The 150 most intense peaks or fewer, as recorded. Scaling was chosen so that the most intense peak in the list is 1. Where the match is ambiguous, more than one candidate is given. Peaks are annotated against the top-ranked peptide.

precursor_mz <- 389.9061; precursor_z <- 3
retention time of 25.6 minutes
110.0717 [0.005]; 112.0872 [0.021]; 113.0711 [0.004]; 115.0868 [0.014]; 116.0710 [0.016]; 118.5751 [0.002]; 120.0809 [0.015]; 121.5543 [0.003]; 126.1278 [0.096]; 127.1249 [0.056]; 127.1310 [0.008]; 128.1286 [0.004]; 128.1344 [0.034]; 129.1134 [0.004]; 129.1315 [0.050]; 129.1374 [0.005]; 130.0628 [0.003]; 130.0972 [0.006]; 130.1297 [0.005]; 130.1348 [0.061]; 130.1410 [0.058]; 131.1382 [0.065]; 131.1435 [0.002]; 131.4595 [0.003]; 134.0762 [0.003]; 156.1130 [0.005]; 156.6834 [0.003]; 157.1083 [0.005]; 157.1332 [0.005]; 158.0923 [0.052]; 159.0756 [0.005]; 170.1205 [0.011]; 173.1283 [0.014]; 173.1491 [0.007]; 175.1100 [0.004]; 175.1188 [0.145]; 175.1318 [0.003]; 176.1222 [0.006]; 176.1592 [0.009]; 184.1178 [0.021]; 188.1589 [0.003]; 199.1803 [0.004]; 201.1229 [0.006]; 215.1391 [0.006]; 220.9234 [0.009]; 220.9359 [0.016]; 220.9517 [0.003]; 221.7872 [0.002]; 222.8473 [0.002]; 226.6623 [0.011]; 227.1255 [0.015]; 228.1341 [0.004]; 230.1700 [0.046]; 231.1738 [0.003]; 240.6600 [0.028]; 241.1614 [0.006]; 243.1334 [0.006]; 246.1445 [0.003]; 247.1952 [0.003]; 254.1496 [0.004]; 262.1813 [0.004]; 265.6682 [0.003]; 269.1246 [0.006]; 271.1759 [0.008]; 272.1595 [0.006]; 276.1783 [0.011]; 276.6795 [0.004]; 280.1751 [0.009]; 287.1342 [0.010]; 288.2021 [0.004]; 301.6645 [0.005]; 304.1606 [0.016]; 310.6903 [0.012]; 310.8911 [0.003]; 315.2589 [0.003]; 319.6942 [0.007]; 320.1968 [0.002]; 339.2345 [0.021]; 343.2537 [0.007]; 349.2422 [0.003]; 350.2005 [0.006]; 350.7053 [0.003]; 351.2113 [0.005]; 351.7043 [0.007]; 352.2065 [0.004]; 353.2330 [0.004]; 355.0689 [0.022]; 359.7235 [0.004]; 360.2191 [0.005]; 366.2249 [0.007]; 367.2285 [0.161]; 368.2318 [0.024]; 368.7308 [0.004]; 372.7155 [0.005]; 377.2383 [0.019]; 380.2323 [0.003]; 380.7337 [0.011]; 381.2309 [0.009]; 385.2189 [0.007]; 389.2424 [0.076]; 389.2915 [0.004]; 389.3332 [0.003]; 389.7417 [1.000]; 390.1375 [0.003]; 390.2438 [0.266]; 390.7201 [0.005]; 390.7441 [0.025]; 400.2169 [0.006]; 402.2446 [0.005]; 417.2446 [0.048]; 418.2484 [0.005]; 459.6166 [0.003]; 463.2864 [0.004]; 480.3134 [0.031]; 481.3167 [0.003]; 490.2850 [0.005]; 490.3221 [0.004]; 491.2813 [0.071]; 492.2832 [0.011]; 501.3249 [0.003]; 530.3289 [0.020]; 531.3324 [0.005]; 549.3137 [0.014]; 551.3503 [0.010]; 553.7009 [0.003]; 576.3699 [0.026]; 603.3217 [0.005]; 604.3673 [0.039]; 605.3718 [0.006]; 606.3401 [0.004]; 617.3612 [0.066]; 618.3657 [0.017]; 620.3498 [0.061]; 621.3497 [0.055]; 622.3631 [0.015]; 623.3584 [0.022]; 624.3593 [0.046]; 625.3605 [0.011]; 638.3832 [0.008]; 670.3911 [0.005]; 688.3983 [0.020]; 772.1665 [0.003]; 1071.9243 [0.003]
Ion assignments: H immonium = 110.0717; R-NH3 immonium = 112.0872; reporter = 126.1278; reporter = 127.1249; reporter = 127.1310; reporter = 128.1286; reporter = 128.1344; R immonium = 129.1134; reporter = 129.1315; reporter = 129.1374; reporter = 130.1297; reporter = 130.1348; reporter = 130.1410; reporter = 131.1382; reporter = 131.1435; y1-H2O = 157.1083; y1-NH3 = 158.0923; internal AS = 159.0756; internal SL-CO = 173.1283; y1 = 175.1188; y1 isotope = 176.1222; b1²⁺ = 184.1178; internal SL = 201.1229; internal IE-CO = 215.1391; cleaved tag = 230.1700; cleaved tag isotope = 231.1738; b2²⁺ = 240.6600; b2²⁺ isotope = 241.1614; internal IE = 243.1334; internal LAS-H2O = 254.1496; y4²⁺ = 265.6682; internal LAS = 272.1595; b3²⁺ = 276.1783; b3²⁺ isotope = 276.6795; y2-NH3 = 287.1342; y2 = 304.1606; b4-H2O²⁺ = 310.6903; b4²⁺ = 319.6942; b4²⁺ isotope = 320.1968; a1 = 339.2345; b1 = 367.2285; b1 isotope = 368.2318; y3-NH3 = 400.2169; y3 = 417.2446; y3 isotope = 418.2484; b2 = 480.3134; b2 isotope = 481.3167; y4 = 530.3289; y4 isotope = 531.3324; b3 = 551.3503; y5 = 617.3612; y5 isotope = 618.3657; b4 = 638.3832; y6-H2O = 670.3911; y6 = 688.3983
First choice: (tmt)-HLASLIER, very strong
Matched intensity: 38% | Backbone bonds with an ion: 7 of 7 | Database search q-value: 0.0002 | Stretches of unproven order: none

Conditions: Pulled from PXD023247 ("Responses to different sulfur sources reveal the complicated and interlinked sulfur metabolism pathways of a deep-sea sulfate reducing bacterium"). The specimen is from Oceanidesulfovibrio marinus. Proteolytic enzyme: trypsin. Note that the data were acquired on Q Exactive Plus with HCD fragmentation.